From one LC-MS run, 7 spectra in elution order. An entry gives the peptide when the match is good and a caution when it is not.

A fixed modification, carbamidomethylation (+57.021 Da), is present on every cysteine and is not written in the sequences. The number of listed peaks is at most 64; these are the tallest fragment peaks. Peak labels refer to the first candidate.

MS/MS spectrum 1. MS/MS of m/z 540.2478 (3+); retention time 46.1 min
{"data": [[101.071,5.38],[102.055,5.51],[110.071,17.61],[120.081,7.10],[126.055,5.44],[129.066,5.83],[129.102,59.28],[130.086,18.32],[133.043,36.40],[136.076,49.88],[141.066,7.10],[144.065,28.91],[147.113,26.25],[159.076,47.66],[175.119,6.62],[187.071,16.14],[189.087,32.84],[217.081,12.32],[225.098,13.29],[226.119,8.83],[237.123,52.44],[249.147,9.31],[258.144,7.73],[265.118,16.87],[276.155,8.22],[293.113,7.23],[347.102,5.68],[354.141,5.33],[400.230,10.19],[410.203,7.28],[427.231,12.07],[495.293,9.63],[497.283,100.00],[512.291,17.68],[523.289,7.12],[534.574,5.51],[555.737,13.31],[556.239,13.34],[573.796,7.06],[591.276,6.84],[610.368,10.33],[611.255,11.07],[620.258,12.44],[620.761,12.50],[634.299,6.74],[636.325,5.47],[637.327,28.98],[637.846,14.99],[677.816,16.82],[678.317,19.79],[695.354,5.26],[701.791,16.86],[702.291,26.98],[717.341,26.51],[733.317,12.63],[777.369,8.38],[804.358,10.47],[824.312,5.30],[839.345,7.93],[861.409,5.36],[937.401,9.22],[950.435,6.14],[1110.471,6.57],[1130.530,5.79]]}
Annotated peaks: 147.113 (y1); 636.325 (y5); 1130.530 (y9); 634.299 (y10++); 677.816 (y11++); 265.118 (b2); 129.102 (y1-H2O); 130.086 (y1-NH3); 237.123 (a2); 534.574 (precursor-NH3+++); 354.141 (int. SHE); 102.055 (immonium E); 110.071 (immonium H); 133.043 (immonium C(cam)); 136.076 (immonium Y); 678.317 (y11++ iso1)
Shortlist: {"TYSHEVEHMCVVK": 0.90}
Chemical formula: C69H107N19O22S2; Precursor mass error: -3.9 ppm
Looks chimeric with: DACGGCFNKIPPQR/3 at m/z 540.58, with 175.119 (y1); 187.071 (b2); 347.102 (b3); 400.230 (y3); 497.283 (y4); 610.368 (y5)

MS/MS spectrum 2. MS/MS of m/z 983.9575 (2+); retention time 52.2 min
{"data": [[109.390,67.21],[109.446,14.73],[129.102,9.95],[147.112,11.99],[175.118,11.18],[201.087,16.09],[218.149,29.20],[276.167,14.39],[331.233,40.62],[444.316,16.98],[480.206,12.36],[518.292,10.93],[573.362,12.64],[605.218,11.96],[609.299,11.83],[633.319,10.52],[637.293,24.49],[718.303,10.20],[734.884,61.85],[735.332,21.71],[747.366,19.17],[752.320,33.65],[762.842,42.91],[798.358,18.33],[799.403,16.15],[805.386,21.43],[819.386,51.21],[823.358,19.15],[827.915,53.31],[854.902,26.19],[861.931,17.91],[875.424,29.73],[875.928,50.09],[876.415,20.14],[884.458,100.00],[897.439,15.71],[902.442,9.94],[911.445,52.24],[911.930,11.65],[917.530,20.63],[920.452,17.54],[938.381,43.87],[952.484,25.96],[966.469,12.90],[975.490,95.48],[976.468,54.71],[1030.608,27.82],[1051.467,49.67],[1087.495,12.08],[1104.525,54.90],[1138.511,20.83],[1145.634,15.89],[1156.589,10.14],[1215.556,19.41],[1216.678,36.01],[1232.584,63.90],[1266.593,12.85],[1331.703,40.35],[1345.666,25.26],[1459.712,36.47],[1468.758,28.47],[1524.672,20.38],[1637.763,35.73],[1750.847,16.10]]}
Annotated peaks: 175.118 (y1); 276.167 (y2); 518.292 (y4); 633.319 (y5); 747.366 (y6); 875.424 (y7); 976.468 (y8); 1104.525 (y9); 1232.584 (y10); 1345.666 (y11); 1459.712 (y12); 735.332 (b7); 1087.495 (y9-NH3); 1215.556 (y10-NH3); 605.218 (b6-NH3); 718.303 (b7-NH3)
Shortlist: {"SAEGYNLQQTQNDEITR": 0.99}
Chemical formula: C80H127N25O33; Precursor mass error: -1.2 ppm
Looks chimeric with: AEIGEHDADISKEEILAK/2 at m/z 984.50, with 147.112 (y1); 201.087 (b2); 218.149 (y2); 331.233 (y3); 444.316 (y4); 573.362 (y5); 637.293 (b6); 752.320 (b7); 823.358 (b8); 917.530 (y8); 938.381 (b9); 1030.608 (y9); 1051.467 (b10); 1145.634 (y10); 1216.678 (y11); 1266.593 (b12); 1331.703 (y12); 1468.758 (y13); 1524.672 (b14); 1637.763 (b15); 1750.847 (b16)

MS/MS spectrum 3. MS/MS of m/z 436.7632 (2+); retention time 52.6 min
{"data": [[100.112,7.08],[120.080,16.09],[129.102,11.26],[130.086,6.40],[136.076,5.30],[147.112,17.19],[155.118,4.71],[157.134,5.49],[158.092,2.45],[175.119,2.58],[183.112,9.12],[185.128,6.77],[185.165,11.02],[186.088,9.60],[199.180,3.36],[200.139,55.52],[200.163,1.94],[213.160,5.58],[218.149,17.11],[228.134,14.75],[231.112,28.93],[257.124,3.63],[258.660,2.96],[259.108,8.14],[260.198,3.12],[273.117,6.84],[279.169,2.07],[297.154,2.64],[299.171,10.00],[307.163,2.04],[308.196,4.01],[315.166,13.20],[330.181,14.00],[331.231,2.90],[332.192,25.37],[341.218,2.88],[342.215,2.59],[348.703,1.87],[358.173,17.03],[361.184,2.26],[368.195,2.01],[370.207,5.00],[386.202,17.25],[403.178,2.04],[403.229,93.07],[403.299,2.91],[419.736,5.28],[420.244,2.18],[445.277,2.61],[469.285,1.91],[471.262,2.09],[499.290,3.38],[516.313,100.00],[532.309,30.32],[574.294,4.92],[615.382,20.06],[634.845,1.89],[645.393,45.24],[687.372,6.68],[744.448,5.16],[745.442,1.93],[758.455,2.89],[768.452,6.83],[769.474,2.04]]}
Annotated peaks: 147.112 (y1); 260.198 (y2); 331.231 (y3); 445.277 (y4); 532.309 (y5); 645.393 (y6); 228.134 (b2); 341.218 (b3); 129.102 (y1-H2O); 130.086 (y1-NH3); 200.139 (a2); 273.117 (int. SNA); 297.154 (int. LSN-H2O); 299.171 (int. NAI); 315.166 (int. LSN); 386.202 (int. LSNA)
Shortlist: {"NLLSNAIK": 0.30, "NLISNAIK": 0.30, "NLISNALK": 0.30}
I/L variants: identical fragment masses.

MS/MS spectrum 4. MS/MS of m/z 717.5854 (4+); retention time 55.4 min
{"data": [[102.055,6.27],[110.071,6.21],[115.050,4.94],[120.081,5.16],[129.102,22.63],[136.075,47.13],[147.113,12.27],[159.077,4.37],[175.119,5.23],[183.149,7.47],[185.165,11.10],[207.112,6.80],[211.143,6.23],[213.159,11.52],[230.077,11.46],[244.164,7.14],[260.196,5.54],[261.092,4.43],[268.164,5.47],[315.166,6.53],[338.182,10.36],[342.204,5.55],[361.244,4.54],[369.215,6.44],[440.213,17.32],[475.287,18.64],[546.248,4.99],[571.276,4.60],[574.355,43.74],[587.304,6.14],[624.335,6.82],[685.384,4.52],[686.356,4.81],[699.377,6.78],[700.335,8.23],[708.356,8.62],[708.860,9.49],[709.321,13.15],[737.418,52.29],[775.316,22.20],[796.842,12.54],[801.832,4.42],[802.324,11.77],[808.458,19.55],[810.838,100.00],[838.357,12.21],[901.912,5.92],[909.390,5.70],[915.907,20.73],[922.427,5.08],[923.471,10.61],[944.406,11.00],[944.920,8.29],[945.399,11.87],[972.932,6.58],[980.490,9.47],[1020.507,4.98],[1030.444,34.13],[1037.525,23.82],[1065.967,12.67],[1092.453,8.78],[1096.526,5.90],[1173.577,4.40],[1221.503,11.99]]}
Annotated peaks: 147.113 (y1); 260.196 (y2); 361.244 (y3); 475.287 (y4); 574.355 (y5); 737.418 (y6); 369.215 (y6++); 808.458 (y7); 923.471 (y8); 1037.525 (y10); 624.335 (y12++); 315.166 (b3); 546.248 (b6); 709.321 (b7); 838.357 (b8); 909.390 (b9); 775.316 (b15++); 810.838 (b16++); 915.907 (b18++); 944.406 (b19++); 972.932 (b20++); 1030.444 (b21++); 1065.967 (b22++); 129.102 (y1-H2O); 1020.507 (y10-NH3); 801.832 (b16-H2O++); 802.324 (b16-NH3++); 115.050 (int. GG); 183.149 (int. PL-CO); 211.143 (int. PL); 230.077 (int. GGD); 268.164 (int. PLG); 440.213 (int. PLGGD); 102.055 (immonium E); 110.071 (immonium H); 136.075 (immonium Y)
Shortlist: {"KADGSSYEANCATHGAPLGGDAYVNTIK": 0.99}
Chemical formula: C121H187N35O44S; Precursor mass error: -2.3 ppm

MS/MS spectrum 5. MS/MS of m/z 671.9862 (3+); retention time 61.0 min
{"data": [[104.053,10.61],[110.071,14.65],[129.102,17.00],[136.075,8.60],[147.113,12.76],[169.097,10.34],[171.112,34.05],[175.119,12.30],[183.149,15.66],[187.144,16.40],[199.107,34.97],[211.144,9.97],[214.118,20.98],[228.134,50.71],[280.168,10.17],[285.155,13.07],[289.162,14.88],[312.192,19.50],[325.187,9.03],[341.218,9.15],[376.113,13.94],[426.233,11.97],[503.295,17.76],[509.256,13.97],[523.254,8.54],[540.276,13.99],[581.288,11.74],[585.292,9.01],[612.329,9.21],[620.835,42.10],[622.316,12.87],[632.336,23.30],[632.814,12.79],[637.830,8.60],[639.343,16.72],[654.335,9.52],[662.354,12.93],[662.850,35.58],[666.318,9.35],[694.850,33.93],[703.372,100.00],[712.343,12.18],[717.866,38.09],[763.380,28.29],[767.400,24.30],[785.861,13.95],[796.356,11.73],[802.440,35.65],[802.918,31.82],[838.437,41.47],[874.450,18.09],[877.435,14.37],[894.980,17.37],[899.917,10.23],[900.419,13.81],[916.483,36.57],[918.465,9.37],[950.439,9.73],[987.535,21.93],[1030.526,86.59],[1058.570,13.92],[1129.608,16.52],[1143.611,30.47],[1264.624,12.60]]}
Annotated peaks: 175.119 (y1); 280.168 (y4++); 581.288 (y10++); 637.830 (y11++); 694.850 (y12++); 763.380 (y13++); 877.435 (y15++); 585.292 (y15+++); 376.113 (b3); 666.318 (precursor-NH3+++); 104.053 (immonium M); 110.071 (immonium H)
Shortlist: {"MEDLHNLTGPMTDDRIR": 0.90}
Chemical formula: C82H136N26O29S2; Precursor mass error: -2.0 ppm
Looks chimeric with: TPINNVAETLGGR/2 at m/z 671.36, with 199.107 (b2); 289.162 (y3); 312.192 (b3); 426.233 (b4); 503.295 (y5); 540.276 (b5); 632.336 (y6); 639.343 (b6); 703.372 (y7); 802.440 (y8); 916.483 (y9); 1030.526 (y10); 1143.611 (y11)

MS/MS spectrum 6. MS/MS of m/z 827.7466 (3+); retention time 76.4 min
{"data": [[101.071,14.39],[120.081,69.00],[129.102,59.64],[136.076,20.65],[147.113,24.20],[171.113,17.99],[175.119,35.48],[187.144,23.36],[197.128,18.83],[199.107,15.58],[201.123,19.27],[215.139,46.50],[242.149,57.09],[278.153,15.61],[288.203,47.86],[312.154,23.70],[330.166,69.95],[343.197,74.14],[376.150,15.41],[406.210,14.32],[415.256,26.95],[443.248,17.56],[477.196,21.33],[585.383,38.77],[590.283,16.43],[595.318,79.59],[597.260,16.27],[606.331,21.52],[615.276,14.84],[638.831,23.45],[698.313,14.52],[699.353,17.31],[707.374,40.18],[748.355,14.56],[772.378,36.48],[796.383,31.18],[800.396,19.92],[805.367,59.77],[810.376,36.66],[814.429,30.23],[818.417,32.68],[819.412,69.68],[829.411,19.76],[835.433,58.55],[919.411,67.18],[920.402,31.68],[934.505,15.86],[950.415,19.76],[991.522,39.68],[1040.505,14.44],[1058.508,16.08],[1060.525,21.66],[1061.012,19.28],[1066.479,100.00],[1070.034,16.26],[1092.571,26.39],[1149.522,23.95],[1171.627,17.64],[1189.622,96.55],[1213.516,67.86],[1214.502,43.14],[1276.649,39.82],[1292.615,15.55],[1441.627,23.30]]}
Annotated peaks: 147.113 (y1); 278.153 (y2); 406.210 (y3); 606.331 (y5); 707.374 (y6); 835.433 (y7); 934.505 (y8); 991.522 (y9); 1092.571 (y10); 1189.622 (y11); 595.318 (y11++); 1276.649 (y12); 638.831 (y12++); 242.149 (b3); 343.197 (b4); 1058.508 (b11); 1292.615 (b13); 129.102 (y1-H2O); 1061.012 (y20-H2O++); 1040.505 (b11-H2O); 101.071 (a2); 615.276 (int. PNSSQT); 120.081 (immonium F)
Shortlist: {"GAITPNSSQTTFSPTGVQTSLQMK": 0.99}
Chemical formula: C105H173N29O38S; Precursor mass error: -1.5 ppm
Looks chimeric with: ITDIM[Oxidation]FNGTDEDLR/2 at m/z 828.38, with 175.119 (y1); 215.139 (b2); 288.203 (y2); 330.166 (b3); 443.248 (b4); 590.283 (b5); 805.367 (y7); 919.411 (y8); 1066.479 (y9); 1213.516 (y10); 1441.627 (y12)

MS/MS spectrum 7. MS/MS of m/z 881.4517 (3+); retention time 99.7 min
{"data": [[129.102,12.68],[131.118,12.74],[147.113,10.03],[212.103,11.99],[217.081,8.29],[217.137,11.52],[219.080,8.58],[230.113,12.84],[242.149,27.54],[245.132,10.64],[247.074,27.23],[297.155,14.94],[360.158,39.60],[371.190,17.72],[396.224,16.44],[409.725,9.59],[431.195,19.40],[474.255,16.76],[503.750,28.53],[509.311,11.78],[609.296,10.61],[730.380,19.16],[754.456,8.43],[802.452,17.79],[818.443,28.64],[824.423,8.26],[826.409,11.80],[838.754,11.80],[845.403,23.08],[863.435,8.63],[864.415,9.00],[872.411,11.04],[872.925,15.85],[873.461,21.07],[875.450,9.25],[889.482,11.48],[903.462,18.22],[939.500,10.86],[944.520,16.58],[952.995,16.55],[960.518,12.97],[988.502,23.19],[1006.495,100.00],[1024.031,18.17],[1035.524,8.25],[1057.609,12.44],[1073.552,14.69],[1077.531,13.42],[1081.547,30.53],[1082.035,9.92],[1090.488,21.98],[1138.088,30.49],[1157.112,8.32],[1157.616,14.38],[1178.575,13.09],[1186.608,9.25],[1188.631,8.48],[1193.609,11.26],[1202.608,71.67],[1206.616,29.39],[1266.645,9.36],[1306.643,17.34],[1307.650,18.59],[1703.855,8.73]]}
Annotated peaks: 1006.495 (y9); 503.750 (y9++); 1077.531 (y10); 1178.575 (y11); 1306.643 (y13); 247.074 (b2); 360.158 (b3); 431.195 (b4); 826.409 (b8); 939.500 (b9); 219.080 (a2); 212.103 (int. GAT-H2O); 230.113 (int. GAT); 297.155 (int. PAQ); 396.224 (int. PAQV); 509.311 (int. PAQVL); 1307.650 (y13 iso1)
Shortlist: {"DMLAPAQVLPNSVGATAPYDNAGTLR": 0.90}
Chemical formula: C114H184N32O38S; Precursor mass error: +6.2 ppm

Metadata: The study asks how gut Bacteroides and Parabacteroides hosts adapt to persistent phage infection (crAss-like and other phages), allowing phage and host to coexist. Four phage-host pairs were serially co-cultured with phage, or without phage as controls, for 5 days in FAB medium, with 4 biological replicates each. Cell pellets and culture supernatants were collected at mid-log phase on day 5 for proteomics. Proteolytic enzyme: trypsin. Instrument and fragmentation method: Orbitrap Exploris 480, HCD.